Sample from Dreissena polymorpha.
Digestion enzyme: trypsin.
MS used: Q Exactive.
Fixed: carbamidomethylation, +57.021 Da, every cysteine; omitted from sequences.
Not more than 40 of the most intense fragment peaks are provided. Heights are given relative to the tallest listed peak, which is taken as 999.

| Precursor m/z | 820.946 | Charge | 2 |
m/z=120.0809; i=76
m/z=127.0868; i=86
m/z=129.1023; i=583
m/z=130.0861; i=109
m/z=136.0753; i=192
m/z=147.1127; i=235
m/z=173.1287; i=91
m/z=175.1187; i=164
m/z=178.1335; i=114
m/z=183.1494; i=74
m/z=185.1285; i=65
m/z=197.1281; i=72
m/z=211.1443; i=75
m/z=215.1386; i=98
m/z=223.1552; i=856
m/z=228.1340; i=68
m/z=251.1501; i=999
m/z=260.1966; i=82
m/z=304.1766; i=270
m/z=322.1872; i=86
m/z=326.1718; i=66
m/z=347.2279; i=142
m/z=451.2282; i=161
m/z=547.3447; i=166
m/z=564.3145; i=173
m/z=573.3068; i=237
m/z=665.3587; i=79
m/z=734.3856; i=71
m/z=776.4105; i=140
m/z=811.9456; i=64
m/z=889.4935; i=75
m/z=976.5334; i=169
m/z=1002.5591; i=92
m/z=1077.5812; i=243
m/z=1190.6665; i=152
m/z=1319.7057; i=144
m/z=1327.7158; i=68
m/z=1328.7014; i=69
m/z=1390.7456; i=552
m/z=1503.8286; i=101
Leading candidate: HLAELTSINDSLSIK
Estimated confidence: 99%
Could also be: -
Chemical formula: C71H121N19O25 | Intensity explained: 81% | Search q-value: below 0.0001 | Organism: Dreissena polymorpha | Neutral mass: 1639.877 Da | Order not shown by the fragments: N9-D10, S11-L12
Fragment matches:
* 129.1023 = y1-H2O+
* 130.0861 = y1-NH3+
* 147.1127 = y1+
* 185.1285 = internal-LA
* 197.1281 = internal-LT-H2O
* 215.1386 = internal-LT
* 223.1552 = a2+
* 228.1340 = internal-IN
* 251.1501 = b2+
* 260.1966 = y2+
* 304.1766 = b3-H2O+
* 322.1872 = b3+
* 347.2279 = y3+
* 451.2282 = b4+
* 547.3447 = y5+
* 564.3145 = b5+
* 665.3587 = b6+
* 734.3856 = b7-H2O+
* 776.4105 = y7+
* 811.9456 = precursor-H2O++
* 889.4935 = y8+
* 976.5334 = y9+
* 1077.5812 = y10+
* 1190.6665 = y11+
* 1319.7057 = y12+
* 1390.7456 = y13+
* 1503.8286 = y14+